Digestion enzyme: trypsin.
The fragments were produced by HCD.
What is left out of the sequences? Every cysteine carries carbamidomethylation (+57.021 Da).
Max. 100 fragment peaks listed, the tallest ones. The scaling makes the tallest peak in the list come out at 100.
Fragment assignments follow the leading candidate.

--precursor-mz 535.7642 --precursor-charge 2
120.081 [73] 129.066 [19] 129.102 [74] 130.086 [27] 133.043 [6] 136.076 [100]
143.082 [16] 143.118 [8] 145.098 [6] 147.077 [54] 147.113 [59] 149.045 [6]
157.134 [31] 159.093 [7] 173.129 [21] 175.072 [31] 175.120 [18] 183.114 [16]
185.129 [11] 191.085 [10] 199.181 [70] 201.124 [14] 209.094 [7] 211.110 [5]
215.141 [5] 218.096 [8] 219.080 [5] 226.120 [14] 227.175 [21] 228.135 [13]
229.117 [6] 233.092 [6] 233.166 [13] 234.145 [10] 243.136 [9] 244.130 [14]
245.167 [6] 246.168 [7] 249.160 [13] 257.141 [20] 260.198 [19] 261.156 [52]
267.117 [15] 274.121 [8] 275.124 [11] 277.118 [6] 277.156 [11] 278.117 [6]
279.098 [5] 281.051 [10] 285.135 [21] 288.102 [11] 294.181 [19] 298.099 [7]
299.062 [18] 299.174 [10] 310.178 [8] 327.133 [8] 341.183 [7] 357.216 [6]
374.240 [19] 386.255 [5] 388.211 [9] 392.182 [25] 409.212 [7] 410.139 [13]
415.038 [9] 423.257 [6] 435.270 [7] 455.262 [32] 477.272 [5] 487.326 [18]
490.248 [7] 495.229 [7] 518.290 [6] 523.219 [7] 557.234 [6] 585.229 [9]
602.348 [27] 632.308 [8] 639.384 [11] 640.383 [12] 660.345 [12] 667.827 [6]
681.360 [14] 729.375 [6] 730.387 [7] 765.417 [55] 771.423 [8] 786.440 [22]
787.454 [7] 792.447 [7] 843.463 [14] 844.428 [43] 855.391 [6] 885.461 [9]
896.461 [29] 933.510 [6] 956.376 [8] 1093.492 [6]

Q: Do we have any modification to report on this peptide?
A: No modifications to list.

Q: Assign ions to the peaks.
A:
- y1, 147.113
- y2, 261.156
- y3, 374.240
- y4, 487.326
- y5, 602.348
- y6, 765.417
- y7, 896.461
- b2, 175.072
- y1-H2O, 129.102
- y1-NH3, 130.086
- y2-NH3, 244.130
- y3-NH3, 357.216
- b3-H2O, 288.102
- a2, 147.077
- a3, 278.117
- internal-YDL, 392.182
- internal-MYD, 410.139
- imm(Y), 136.076

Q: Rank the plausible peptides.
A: SSMYDLINK, high